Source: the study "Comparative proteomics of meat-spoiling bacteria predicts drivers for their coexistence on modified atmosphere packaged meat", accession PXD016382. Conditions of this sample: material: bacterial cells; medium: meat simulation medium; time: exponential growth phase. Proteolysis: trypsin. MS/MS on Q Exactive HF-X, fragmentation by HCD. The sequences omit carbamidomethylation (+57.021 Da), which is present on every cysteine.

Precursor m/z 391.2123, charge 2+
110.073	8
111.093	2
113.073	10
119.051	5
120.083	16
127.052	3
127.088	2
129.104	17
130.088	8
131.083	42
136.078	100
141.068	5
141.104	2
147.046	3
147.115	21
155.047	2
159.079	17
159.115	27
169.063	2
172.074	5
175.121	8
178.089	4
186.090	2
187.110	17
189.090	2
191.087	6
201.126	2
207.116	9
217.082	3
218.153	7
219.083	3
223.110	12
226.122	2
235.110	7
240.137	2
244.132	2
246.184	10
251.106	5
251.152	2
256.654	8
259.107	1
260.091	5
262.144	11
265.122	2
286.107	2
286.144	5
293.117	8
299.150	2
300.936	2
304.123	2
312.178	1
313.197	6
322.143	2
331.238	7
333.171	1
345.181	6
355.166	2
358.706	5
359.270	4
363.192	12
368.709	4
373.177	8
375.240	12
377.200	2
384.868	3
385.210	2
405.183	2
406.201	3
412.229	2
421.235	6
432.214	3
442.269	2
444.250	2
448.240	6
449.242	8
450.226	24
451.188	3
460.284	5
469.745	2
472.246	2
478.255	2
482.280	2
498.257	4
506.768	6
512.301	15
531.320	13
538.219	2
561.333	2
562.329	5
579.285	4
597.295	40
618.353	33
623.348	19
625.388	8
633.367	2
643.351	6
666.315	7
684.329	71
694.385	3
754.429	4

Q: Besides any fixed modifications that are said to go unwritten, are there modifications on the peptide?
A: No, none to report.

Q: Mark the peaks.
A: y1 +K at 147.115 | y2 +A at 218.153 | y3 +I at 331.238 | y4 +E at 460.284 | y5 +Y at 623.348 | y5 2+ at 312.178 | y6 +A at 694.385 | b2 +SA at 159.079 | b3 +Y at 322.143 | b4 +E at 451.188 | y1-H2O at 129.104 | y1-NH3 at 130.088 | y2-NH3 at 201.126 | y4-H2O at 442.269 | b2-H2O at 141.068 | a2 at 131.083 | internal-YEI at 406.201 | immonium Y at 136.078

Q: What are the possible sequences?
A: SAYEIAK - 98%
Likely interfering peptide: VSFSTDK/2 at m/z 392.20, with b2 at 187.110 | y2 at 262.144 | y3 at 363.192 | y4 at 450.226 | y5 at 597.295 | y6 at 684.329